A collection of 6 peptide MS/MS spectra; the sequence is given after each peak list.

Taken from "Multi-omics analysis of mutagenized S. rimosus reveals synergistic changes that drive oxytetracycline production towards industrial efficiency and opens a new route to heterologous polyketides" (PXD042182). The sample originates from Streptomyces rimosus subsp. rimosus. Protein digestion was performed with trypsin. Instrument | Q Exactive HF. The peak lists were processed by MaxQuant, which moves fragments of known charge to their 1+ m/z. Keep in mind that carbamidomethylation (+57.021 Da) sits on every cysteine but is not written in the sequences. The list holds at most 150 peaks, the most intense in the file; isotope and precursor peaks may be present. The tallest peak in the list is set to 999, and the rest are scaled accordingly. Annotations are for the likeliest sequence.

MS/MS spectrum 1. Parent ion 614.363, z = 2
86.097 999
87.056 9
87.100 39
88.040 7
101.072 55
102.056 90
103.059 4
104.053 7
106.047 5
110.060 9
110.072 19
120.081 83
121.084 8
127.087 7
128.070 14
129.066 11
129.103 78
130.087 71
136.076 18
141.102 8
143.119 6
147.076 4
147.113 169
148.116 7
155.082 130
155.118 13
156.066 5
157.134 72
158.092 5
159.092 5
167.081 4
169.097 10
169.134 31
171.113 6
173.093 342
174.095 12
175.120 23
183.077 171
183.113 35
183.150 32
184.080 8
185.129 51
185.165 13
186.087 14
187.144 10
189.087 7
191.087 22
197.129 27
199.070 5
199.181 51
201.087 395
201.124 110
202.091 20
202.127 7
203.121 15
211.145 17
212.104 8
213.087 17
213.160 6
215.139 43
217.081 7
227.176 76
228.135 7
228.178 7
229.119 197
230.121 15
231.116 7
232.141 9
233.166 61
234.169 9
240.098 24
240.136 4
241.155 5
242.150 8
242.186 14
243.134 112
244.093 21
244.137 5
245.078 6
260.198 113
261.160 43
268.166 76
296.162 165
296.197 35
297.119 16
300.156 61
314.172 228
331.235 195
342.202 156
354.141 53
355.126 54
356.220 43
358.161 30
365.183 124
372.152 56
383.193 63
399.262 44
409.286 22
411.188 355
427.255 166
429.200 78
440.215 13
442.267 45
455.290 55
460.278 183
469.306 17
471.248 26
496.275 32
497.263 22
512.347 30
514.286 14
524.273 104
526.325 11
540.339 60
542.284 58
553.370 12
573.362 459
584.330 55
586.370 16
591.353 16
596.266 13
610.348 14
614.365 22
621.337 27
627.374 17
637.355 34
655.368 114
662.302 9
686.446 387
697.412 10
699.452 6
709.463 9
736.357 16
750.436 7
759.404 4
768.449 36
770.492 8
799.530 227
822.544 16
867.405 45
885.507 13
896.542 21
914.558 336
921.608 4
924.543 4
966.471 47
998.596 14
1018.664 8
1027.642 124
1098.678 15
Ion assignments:
y1	147.113
y2	260.198
y3	331.235
y4	460.278
y5	573.362
y6	686.446
y7	799.530
y8	914.558
y9	1027.642
y10	1098.678
b2	201.087
b3	314.172
b4	429.200
b5	542.284
b6	655.368
b7	768.449
y1-H2O	129.103
y1-NH3	130.087
y2-H2O	242.186
y4-H2O	442.267
y8-H2O	896.542
b2-H2O	183.077
b3-H2O	296.162
b4-H2O	411.188
b5-H2O	524.273
b6-H2O	637.355
b7-H2O	750.436
a1	102.056
a2	173.093
a5	514.286
a6	627.374
p(2+)	614.365
internal-AL-CO	157.134
internal-AL	185.129
internal-LI-CO	199.181
internal-LD-CO	201.124
internal-LE-CO	215.139
internal-LI	227.176
internal-LD	229.119
internal-LE	243.134
internal-ALD	300.156
internal-LDL	342.202
internal-ILE	356.220
internal-ILEA	427.255
internal-LDLI	455.290
internal-LILE	469.306
L/I immonium	86.097
D immonium	88.040
L/I immonium iso1	87.100
a1 iso1	103.059
y1 iso1	148.116
a2 iso1	174.095
b2-H2O iso1	184.080
b2 iso1	202.091
internal-LD-CO iso1	202.127
internal-LI iso1	228.178
internal-LD iso1	230.121
internal-LE iso1	244.137
Peptide: EALDLILEAIK
Match probability: 0.99
Bond coverage: 10 of 10; Protein: Enolase (eno2, A0ABY3Z4Z2); Neutral mass: 1226.711 Da

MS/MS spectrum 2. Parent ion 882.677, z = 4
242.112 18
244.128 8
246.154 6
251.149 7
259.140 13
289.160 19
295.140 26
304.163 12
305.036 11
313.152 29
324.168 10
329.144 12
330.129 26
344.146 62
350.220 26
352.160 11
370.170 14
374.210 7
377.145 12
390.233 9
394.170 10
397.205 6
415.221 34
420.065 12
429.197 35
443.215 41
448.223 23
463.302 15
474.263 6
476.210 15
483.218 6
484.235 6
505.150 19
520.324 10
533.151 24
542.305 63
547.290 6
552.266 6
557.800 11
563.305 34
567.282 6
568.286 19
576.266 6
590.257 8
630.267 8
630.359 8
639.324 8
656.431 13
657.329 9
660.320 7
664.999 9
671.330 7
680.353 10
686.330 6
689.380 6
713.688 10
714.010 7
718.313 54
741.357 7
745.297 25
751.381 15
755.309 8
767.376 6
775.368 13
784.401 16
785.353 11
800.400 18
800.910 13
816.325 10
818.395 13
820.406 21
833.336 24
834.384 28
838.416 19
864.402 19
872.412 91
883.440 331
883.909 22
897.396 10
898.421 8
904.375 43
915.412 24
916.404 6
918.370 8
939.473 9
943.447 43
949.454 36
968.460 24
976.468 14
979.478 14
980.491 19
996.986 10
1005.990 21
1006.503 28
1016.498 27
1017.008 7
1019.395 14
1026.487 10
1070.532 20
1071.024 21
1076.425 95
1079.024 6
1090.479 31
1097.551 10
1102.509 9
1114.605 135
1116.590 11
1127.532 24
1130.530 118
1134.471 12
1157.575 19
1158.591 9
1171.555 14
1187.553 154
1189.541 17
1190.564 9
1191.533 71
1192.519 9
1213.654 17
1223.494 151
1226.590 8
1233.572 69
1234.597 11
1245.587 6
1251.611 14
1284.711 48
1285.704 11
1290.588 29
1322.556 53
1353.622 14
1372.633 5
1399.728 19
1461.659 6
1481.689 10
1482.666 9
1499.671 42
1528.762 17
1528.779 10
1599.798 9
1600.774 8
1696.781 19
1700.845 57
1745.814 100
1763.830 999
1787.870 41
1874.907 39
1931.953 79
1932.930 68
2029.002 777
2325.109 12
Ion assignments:
y4	390.233
y11	1114.605
y11(2+)	557.800
y12	1213.654
y13	1284.711
y14	1399.728
y15	1528.762
y16	1599.798
y16(2+)	800.400
y17	1700.845
y18	1787.870
y19	1874.907
y20	1931.953
y21	2029.002
y22(2+)	1079.024
b3	350.220
b4	463.302
b5	520.324
b6	680.353
b7	751.381
b8	838.416
b9(2+)	484.235
b10	1130.530
b11	1187.553
b13(2+)	686.330
b14	1499.671
y11-NH3	1097.551
y21-H2O(2+)	1005.990
y21-NH3(2+)	1006.503
y22-NH3(2+)	1070.532
y25-H2O(2+)	1190.564
b8-H2O	820.406
b9-H2O	949.454
b13-H2O	1353.622
b14-H2O	1481.689
b14-NH3	1482.666
b14-H2O(2+)	741.357
b16-H2O(2+)	818.395
internal-GPS	242.112
internal-GVS	244.128
internal-PSQ-H2O	295.140
internal-PSQ	313.152
internal-PGSS	329.144
internal-GPSQ	370.170
y13 iso1	1285.704
Peptide: LVHLGCASEYGPSQPGSSTAEDAVPRPGGPYGVSK
Match probability: 0.99
Bond coverage: 22 of 34; Protein: dTDP-6-deoxy-L-talose 4-dehydrogenase (NAD(P)(+)) (tal1, A0ABY3YZP2); Neutral mass: 3526.679 Da

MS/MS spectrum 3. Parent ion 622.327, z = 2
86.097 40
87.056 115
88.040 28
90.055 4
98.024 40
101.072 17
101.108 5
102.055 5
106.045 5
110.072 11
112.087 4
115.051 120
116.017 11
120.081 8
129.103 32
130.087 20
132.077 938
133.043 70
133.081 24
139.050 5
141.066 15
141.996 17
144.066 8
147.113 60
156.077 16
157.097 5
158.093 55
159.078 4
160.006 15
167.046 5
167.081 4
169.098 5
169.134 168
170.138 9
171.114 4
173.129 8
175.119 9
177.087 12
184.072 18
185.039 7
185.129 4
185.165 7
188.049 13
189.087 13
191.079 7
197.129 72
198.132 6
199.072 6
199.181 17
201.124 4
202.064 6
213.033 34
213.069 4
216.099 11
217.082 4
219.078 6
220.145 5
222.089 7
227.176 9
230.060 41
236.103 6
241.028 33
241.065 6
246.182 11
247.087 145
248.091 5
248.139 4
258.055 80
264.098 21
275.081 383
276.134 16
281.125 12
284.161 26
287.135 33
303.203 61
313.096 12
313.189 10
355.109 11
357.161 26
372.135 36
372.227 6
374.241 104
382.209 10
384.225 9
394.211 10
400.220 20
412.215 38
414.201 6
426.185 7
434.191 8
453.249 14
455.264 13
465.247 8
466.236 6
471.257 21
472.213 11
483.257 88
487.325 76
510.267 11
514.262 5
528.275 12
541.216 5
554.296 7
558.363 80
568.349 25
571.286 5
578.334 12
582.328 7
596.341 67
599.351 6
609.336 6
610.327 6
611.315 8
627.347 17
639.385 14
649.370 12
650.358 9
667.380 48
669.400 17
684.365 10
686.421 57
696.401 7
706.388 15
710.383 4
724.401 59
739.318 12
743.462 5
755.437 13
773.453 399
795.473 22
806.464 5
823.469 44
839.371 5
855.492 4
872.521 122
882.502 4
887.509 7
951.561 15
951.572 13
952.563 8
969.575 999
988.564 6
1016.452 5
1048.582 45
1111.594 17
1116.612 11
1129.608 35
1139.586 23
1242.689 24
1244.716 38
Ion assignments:
y1	147.113
y2	246.182
y3	303.203
y4	374.241
y5	487.325
y6	558.363
y7	686.421
y8	773.453
y9	872.521
y10	969.575
y11	1129.608
b2	275.081
b3	372.135
y1-H2O	129.103
y1-NH3	130.087
y7-NH3	669.400
y8-H2O	755.437
y9-NH3	855.492
y10-H2O	951.561
y11-H2O	1111.594
b2-NH3	258.055
b3-NH3	355.109
b7-H2O	739.318
a1	87.056
a2	247.087
internal-GV	157.097
internal-PV-CO	169.134
internal-AL	185.129
internal-PV	197.129
internal-SQ	216.099
internal-PVS	284.161
internal-SQA	287.135
internal-QAL	313.189
internal-CPV	357.161
internal-QALA	384.225
internal-SQAL	400.220
internal-PVSQA	483.257
internal-PVSQAL	596.341
L/I immonium	86.097
Q immonium	101.072
K immonium	101.108
C(cam) immonium	133.043
internal-PV-CO iso1	170.138
internal-PV iso1	198.132
a2 iso1	248.091
y10-H2O iso1	952.563
Peptide: NCPVSQALAGVK
Match probability: 0.99
Bond coverage: 11 of 11; Protein: Peroxiredoxin OsmC (osmC, A0ABY3Z6D7); Neutral mass: 1242.639 Da

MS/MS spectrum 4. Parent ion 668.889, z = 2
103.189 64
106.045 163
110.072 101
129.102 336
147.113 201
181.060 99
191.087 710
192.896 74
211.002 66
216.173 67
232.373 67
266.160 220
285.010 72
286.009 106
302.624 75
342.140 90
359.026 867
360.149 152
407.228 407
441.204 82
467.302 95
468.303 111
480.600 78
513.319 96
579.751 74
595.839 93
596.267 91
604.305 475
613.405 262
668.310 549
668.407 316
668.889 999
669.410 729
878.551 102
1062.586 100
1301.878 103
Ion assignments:
y1	147.113
y6	613.405
y8	878.551
b5	360.149
b7	596.267
b12	1062.586
b13(2+)	595.839
y1-H2O	129.102
b5-H2O	342.140
b6-H2O	441.204
p(2+)	668.889
H immonium	110.072
Peptide: SGGSAVHKPGALKK
Match probability: 0.90
Bond coverage: 6 of 13; Protein: Hypervirulence associated protein TUDOR domain-containing protein (SRIMR7_14905, A0ABY3Z0E9); Neutral mass: 1335.763 Da

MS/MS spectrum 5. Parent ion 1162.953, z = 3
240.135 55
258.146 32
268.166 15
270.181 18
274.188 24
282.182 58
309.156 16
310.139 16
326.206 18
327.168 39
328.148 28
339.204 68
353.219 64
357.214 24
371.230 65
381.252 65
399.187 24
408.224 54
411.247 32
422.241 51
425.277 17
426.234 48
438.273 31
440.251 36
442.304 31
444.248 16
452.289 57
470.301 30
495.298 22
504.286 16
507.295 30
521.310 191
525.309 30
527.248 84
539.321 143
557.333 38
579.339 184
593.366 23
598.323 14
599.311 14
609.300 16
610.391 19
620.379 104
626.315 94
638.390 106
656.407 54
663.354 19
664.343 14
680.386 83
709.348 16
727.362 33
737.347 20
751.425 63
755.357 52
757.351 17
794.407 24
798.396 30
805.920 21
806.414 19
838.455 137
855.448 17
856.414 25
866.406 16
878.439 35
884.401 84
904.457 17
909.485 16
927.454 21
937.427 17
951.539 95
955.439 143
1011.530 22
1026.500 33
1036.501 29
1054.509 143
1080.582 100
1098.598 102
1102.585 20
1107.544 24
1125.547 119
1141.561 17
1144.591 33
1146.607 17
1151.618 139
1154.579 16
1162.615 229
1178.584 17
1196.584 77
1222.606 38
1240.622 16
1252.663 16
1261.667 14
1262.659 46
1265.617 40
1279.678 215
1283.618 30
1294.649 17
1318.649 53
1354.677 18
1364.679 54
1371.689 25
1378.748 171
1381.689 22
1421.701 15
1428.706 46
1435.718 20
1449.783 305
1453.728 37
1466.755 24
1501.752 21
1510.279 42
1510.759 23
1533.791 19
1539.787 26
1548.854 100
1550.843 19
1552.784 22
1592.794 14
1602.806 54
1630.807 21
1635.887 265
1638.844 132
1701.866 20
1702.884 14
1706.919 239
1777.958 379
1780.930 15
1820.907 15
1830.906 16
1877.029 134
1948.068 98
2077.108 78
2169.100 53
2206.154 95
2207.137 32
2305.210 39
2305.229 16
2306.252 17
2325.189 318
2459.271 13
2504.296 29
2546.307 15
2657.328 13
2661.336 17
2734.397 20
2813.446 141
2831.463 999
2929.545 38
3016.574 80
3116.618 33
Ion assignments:
y2	274.188
y3	411.247
y5	579.339
y6	680.386
y7	751.425
y8	838.455
y9	951.539
y10	1080.582
y11	1151.618
y12	1279.678
y13	1378.748
y14	1449.783
y15	1548.854
y16	1635.887
y17	1706.919
y18	1777.958
y19	1877.029
y20	1948.068
y21	2077.108
y22	2206.154
y23	2305.210
y25	2504.296
y25(2+)	1252.663
y27	2734.397
y28	2831.463
y31	3116.618
b3	270.181
b4	371.230
b5	470.301
b6	557.333
b15	1539.787
b18	1780.930
y6-NH3	663.354
y12-H2O	1261.667
y12-NH3	1262.659
y23-NH3(2+)	1144.591
y28-H2O	2813.446
b4-H2O	353.219
b5-H2O	452.289
b6-H2O	539.321
b7-H2O	638.390
a5	442.304
internal-VGT-H2O	240.135
internal-VGT	258.146
internal-PTE-H2O	310.139
internal-PTE	328.148
internal-VGTV	357.214
internal-PTEA	399.187
internal-PTEAQ	527.248
internal-PTEAQV	626.315
Peptide: LVGTVSVPTEAQVEEAVAASVAVQAELSATPAHVR
Match probability: 0.99
Bond coverage: 28 of 34; Protein: NADP-dependent glyceraldehyde-3-phosphate dehydrogenase (gapN, A0ABY3YYS0); Neutral mass: 3485.837 Da

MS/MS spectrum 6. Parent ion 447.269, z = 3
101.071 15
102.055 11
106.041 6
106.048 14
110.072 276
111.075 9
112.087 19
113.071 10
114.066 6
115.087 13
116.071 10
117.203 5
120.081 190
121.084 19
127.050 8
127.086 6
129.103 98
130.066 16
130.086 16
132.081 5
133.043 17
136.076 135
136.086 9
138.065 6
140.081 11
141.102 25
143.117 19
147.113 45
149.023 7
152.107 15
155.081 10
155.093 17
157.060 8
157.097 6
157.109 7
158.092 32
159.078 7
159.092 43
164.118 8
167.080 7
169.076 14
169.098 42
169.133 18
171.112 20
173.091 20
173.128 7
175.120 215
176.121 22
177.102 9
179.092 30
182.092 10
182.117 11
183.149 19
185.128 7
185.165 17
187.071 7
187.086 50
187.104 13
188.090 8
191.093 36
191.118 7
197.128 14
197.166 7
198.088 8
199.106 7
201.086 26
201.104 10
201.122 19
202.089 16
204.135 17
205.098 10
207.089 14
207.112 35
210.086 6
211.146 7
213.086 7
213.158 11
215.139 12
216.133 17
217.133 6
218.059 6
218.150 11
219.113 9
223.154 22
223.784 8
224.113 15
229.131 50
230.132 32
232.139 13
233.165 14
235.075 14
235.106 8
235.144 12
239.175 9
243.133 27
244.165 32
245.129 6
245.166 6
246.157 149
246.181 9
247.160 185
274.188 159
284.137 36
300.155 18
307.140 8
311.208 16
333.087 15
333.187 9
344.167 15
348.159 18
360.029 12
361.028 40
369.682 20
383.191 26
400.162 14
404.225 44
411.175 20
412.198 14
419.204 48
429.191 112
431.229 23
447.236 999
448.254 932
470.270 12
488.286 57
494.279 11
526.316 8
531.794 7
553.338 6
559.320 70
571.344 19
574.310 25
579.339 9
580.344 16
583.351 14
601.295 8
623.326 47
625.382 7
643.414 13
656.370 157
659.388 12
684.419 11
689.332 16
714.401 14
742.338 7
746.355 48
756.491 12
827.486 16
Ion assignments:
y1	175.120
y2	274.188
y4	488.286
y5	559.320
y6	656.370
b2	216.133
b5	571.344
b6	684.419
b11(2+)	583.351
y1-H2O	157.109
y1-NH3	158.092
y4-H2O	470.270
b2-NH3	199.106
b3-H2O	311.208
b5-H2O	553.338
internal-PAVD	383.191
E immonium	102.055
R-NH3 immonium	112.087
y1 iso1	176.121
Peptide: SKLELLPAVDVR
Match probability: 0.99
Bond coverage: 7 of 11; Protein: Phosphoribosyl isomerase A (priA1, A0ABY3Z9H4); Neutral mass: 1338.785 Da